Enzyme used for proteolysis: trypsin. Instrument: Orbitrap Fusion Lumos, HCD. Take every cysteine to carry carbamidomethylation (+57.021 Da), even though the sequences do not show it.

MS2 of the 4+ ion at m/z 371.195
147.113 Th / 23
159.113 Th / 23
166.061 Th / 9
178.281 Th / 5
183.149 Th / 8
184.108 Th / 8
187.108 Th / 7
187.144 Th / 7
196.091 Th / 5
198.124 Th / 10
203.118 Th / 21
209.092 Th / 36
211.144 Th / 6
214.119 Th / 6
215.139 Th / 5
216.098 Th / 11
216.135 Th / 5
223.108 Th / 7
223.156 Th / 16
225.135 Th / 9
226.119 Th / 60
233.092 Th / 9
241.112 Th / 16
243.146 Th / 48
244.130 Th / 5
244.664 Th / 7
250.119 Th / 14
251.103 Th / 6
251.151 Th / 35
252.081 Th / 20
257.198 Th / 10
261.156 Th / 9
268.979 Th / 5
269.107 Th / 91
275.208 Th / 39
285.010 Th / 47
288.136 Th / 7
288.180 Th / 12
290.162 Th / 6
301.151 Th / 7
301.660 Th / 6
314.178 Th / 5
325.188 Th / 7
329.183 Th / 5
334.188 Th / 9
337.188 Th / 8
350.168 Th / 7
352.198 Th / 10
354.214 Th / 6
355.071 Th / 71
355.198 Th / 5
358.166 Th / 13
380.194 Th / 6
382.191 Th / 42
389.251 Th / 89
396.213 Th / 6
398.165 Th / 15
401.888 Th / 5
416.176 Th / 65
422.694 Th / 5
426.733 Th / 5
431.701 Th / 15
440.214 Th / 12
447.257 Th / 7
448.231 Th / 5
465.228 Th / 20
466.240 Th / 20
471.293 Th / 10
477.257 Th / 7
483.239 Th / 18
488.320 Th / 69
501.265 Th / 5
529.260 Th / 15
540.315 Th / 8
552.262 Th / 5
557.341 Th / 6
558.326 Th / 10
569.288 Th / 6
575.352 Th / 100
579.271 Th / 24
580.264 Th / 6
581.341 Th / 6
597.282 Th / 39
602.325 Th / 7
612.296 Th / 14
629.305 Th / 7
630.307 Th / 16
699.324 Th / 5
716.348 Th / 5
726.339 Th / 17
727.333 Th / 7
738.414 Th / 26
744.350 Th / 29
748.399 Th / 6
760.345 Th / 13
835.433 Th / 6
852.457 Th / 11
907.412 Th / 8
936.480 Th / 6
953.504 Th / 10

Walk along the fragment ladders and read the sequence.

Charge 4+ and m/z 371.195 put the neutral mass of the precursor at 1480.751 Da.

Series: y; read from: C-terminus; start: water plus a proton (19.018):
y1 147.113: +128.095 = K
y2 275.208: +128.095 = K
y3 389.251: +114.043 = N
y4 488.320: +99.069 = V
y5 575.352: +87.032 = S
y6 738.414: +163.062 = Y
y7 852.457: +114.043 = N
y8 953.504: +101.047 = T
What is left from the last y ion to MH+: 528.25 = an unresolved gap

The b ions, taken from the N-terminus, build up from a proton (1.007):
b? 416.176: +415.169 = an unresolved gap
b? 529.260: +113.084 = L/I
b? 630.307: +101.047 = T
b? 744.350: +114.043 = N
b? 907.412: +163.062 = Y

The steps fix <gap 415.169>LTNYSVNKK, where a mass stands for residues that they leave open. L = Leu or Ile.

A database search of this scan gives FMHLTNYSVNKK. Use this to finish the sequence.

415.169 = FMH (calculated 415.168)
The whole peptide comes to 1480.750 Da, against 1480.751 measured.

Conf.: 0.99
Fragment matches: 147.113 = y1; 275.208 = y2; 389.251 = y3; 488.320 = y4; 244.664 = y4++; 575.352 = y5; 288.180 = y5++; 738.414 = y6; 852.457 = y7; 426.733 = y7++; 953.504 = y8; 477.257 = y8++; 602.325 = y10++; 401.888 = y10+++; 416.176 = b3; 529.260 = b4; 630.307 = b5; 744.350 = b6; 907.412 = b7; 257.198 = y2-H2O; 471.293 = y4-NH3; 557.341 = y5-H2O; 558.326 = y5-NH3; 835.433 = y7-NH3; 936.480 = y8-NH3; 398.165 = b3-H2O; 612.296 = b5-H2O; 726.339 = b6-H2O; 501.265 = a4; 301.151 = internal-SVN; 329.183 = internal-LTN; 334.188 = internal-HLT-H2O; 352.198 = internal-HLT; 382.191 = internal-MHL; 466.240 = internal-HLTN; 483.239 = internal-MHLT